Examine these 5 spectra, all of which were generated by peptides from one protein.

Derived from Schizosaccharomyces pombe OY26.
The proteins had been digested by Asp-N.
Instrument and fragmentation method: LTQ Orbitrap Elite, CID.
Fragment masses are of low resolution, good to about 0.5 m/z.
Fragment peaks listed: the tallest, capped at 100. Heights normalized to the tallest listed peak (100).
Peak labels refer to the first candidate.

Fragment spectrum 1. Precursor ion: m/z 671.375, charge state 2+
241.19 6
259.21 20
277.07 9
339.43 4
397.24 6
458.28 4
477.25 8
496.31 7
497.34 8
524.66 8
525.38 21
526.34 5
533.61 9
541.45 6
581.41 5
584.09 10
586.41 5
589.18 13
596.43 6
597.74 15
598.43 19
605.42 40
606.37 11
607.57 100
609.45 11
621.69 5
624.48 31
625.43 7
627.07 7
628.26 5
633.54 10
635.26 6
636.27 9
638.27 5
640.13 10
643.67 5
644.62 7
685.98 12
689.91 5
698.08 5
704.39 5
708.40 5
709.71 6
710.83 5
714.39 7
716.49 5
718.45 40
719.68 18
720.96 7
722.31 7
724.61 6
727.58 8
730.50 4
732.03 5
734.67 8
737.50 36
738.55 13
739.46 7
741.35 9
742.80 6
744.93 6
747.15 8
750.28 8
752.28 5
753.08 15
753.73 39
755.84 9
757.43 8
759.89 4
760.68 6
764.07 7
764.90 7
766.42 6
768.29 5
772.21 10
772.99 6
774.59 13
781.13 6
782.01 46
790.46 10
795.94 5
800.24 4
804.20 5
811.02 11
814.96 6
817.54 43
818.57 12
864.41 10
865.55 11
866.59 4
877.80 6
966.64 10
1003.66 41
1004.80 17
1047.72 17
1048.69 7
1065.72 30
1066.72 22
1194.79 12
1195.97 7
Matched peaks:
- 259.21: y2-H2O
- 277.07: y2
- 339.43: b4
- 477.25: y4
- 497.34: a5
- 525.38: b5
- 526.34: b5 isotope
- 533.61: b10++
- 596.43: a6
- 605.42: y5
- 606.37: y5 isotope
- 607.57: y10++
- 624.48: b6
- 625.43: b6 isotope
- 718.45: y6
- 737.50: b7
- 738.55: b7 isotope
- 817.54: y7
- 818.57: y7 isotope
- 865.55: b8
- 866.59: b8 isotope
- 966.64: b9
- 1003.66: y8
- 1004.80: y8 isotope
- 1047.72: b10-H2O
- 1065.72: b10
- 1066.72: b10 isotope
- 1194.79: b11
- 1195.97: b11 isotope
Peptide: GAPLWVLKTVEE
Confidence: confident, 99%

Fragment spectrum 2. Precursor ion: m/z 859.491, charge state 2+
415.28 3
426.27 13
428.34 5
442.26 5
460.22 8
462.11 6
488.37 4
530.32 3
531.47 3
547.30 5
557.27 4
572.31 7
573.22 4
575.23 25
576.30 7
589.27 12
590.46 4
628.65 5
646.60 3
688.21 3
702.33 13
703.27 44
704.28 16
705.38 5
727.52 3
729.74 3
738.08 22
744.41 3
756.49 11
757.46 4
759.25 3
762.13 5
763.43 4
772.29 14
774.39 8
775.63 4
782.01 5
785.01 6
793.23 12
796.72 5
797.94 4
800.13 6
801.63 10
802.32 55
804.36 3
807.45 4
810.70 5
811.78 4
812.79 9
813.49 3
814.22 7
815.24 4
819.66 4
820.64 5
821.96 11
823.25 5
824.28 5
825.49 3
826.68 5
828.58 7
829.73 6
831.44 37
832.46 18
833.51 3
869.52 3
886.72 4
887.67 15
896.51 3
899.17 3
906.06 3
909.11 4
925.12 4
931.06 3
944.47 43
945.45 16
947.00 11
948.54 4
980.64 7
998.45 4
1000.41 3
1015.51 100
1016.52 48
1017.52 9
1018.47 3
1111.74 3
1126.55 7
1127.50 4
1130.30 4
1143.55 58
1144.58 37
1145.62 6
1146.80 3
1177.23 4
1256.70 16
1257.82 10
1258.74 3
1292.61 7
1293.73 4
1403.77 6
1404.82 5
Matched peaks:
- 426.27: y4
- 462.11: b4
- 547.30: a5
- 557.27: b5-H2O
- 575.23: b5
- 576.30: b5 isotope
- 589.27: y5
- 590.46: y5 isotope
- 702.33: y12++
- 703.27: y6
- 704.28: y6 isotope
- 738.08: y13++
- 756.49: b7-H2O
- 772.29: b14++
- 774.39: b7
- 802.32: y14++
- 831.44: y7
- 832.46: y7 isotope
- 869.52: b8-H2O
- 944.47: y8
- 945.45: y8 isotope
- 1015.51: y9
- 1016.52: y9 isotope
- 1126.55: y10-NH3
- 1127.50: y10-NH3 isotope
- 1143.55: y10
- 1144.58: y10 isotope
- 1256.70: y11
- 1257.82: y11 isotope
- 1292.61: b11
- 1293.73: b11 isotope
- 1403.77: y12
- 1404.82: y12 isotope
Peptide: DKAFLKALKNYPGPR
Confidence: confident, 99%

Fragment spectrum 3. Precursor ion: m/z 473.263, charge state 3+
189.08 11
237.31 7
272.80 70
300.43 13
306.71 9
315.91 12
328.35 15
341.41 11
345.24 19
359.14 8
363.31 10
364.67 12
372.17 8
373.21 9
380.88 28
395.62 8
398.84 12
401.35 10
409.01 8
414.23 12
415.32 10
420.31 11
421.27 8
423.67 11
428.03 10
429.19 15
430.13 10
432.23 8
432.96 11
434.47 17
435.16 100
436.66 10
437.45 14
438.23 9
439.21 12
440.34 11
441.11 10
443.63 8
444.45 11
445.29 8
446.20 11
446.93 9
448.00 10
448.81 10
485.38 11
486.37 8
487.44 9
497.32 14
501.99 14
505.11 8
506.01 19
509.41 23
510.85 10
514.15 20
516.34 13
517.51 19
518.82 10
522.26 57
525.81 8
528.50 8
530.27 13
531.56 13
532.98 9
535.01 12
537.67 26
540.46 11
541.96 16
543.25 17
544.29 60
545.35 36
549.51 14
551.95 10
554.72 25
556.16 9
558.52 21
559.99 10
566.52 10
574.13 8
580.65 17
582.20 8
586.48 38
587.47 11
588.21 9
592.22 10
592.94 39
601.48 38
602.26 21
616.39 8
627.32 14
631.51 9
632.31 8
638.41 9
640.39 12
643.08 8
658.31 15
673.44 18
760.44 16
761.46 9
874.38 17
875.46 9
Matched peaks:
- 189.08: y2 or a2
- 237.31: y4++
- 272.80: y5++
- 345.24: y3
- 373.21: b7++
- 380.88: y7++
- 435.16: y12+++
- 437.45: y8++
- 544.29: y5
- 601.48: y11++
- 658.31: b6
- 673.44: y6
- 760.44: y7
- 761.46: y7 isotope
- 874.38: b8
- 875.46: b8 isotope
Peptide: DTARTISEAKRLG
Confidence: confident, 99%

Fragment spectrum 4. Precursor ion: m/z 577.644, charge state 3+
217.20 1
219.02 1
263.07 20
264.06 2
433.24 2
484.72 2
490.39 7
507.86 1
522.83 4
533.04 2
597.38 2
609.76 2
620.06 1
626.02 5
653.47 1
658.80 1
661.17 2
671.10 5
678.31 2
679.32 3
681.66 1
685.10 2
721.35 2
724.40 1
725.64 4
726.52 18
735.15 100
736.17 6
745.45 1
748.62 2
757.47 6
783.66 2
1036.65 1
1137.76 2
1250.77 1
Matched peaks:
- 263.07: y2
- 490.39: b12+++
- 522.83: b13+++
- 533.04: b9++
- 671.10: b11++
- 735.15: b12++
- 783.66: b13++
Peptide: SMLTKYKVIEFQPF
Confidence: confident, 99%

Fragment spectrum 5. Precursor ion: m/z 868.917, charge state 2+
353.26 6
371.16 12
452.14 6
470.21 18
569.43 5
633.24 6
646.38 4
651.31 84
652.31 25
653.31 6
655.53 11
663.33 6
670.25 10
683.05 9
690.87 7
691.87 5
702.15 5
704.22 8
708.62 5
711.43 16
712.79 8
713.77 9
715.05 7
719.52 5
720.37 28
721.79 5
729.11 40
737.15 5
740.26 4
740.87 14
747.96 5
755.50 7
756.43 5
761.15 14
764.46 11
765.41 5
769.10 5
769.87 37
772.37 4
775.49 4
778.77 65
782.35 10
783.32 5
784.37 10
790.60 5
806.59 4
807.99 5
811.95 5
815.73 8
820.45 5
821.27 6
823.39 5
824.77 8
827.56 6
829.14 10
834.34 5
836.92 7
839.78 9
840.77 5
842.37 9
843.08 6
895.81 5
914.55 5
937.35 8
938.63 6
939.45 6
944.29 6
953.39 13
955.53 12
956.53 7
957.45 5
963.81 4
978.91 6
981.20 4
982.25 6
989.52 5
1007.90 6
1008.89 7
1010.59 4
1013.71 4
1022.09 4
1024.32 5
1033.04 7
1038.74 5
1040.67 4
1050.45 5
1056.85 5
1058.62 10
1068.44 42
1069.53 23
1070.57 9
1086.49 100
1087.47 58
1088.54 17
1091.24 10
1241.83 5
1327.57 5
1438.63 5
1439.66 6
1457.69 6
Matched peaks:
- 371.16: a3
- 569.43: b5
- 633.24: y6-H2O
- 651.31: y6
- 670.25: b6
- 729.11: b15++
- 778.77: b16++
- 782.35: y7
- 783.32: y7 isotope
- 784.37: b8
- 823.39: b9-H2O
- 953.39: y9
- 955.53: b10
- 956.53: b10 isotope
- 1050.45: y11-NH3
- 1068.44: b11-H2O
- 1086.49: b11
- 1087.47: b11 isotope
- 1327.57: b14
- 1438.63: b15-H2O
- 1439.66: b15-NH3
Peptide: ERLGLTGGGNMPGSEVY
Confidence: confident, 99%

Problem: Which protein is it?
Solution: Plasma membrane ATPase 1 (pma1, P09627).

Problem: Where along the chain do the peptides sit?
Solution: DKAFLKALKNYPGPR (421-435), SMLTKYKVIEFQPF (436-449), GAPLWVLKTVEE (473-484), DTARTISEAKRLG (537-549), ERLGLTGGGNMPGSEVY (580-596).

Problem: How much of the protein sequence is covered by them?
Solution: Coverage: 71 of 919 residues, 8%.